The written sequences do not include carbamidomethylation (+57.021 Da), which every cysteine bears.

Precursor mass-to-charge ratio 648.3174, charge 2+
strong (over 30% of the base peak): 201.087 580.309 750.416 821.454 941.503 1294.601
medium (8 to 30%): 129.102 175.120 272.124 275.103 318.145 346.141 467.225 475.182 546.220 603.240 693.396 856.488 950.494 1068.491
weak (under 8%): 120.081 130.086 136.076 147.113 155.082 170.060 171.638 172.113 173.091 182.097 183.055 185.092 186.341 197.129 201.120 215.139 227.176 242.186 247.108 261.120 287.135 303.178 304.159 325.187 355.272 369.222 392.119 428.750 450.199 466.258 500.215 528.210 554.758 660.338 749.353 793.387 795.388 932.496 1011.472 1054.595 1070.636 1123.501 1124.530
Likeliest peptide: [Gln->pyro-Glu]-QYAEAGIIYER (0.99)
Molecular formula: C59H86N14O19
Matched intensity: 70%
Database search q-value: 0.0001
Measured neutral mass: 1294.620 Da
Order taken from the database: Q1-Y2
Matched peaks: Imm-Y (136.076), internal-AE-CO (173.091), y1 (175.120), internal-AE (201.087), internal-II (227.176), a2 (247.108), internal-AEA (272.124), b2 (275.103), y2-NH3 (287.135), y2 (304.159), a3 (318.145), b3 (346.141), y3-NH3 (450.199), y3 (467.225), b4 (475.182), b5-H2O (528.210), b5 (546.220), y4 (580.309), b6 (603.240), y5 (693.396), y6 (750.416), y7 (821.454), y8 (950.494)

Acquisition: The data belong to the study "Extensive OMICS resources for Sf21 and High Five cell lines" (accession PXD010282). The study covers Spodoptera frugiperda and Trichoplusia ni. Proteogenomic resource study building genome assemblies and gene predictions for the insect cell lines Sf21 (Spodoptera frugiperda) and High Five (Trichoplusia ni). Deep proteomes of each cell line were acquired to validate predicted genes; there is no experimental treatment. The sample: strain: High Five; material: cells; extract: tryptic peptides, high pH reversed-phase prefractionated; method: MaxQuant Andromeda peak list, HCD FTMS. Proteins were subjected to digestion with trypsin. Peaks come from MaxQuant's processed lists, in which most multiply charged fragments are given as 1+.